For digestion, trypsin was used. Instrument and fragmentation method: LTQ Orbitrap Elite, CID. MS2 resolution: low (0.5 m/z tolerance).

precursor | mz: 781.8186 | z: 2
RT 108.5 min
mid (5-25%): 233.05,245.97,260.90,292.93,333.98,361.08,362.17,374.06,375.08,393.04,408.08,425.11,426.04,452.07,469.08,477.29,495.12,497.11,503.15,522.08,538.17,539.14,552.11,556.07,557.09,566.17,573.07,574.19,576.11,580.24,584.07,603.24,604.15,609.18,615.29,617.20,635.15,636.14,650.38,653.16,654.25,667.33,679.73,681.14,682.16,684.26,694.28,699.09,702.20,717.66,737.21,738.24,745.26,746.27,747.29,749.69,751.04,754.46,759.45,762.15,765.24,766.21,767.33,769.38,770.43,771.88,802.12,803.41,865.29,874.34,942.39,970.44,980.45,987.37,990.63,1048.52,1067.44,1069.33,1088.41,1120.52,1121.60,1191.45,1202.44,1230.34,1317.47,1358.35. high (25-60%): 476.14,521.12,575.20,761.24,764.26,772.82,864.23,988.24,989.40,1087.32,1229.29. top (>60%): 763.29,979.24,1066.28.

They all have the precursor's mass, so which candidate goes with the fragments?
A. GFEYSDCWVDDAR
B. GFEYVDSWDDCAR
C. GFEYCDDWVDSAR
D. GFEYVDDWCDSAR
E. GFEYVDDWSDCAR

A fits best. Matched b and y fragment ions: 21 for A, 10 for B, 11 for C, 11 for D and 10 for E.

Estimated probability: 99%
Explained peaks: 245.97 y2, 333.98 b3, 361.08 y3, 362.17 y3 isotope, 469.08 a4, 476.14 y4, 477.29 y4 isotope, 497.11 b4, 556.07 a5, 566.17 b5-H2O, 575.20 y5, 576.11 y5 isotope, 584.07 b5, 615.29 y10++, 679.73 y11++, 681.14 b6-H2O, 699.09 b6, 761.24 y6, 762.15 y6 isotope, 772.82 p-H2O++, 802.12 b7, 864.23 y7, 865.29 y7 isotope, 979.24 y8, 988.24 b8, 1066.28 y9, 1067.44 y9 isotope, 1069.33 b9-H2O, 1087.32 b9, 1088.41 b9 isotope, 1202.44 b10, 1229.29 y10, 1230.34 y10 isotope, 1317.47 b11, 1358.35 y11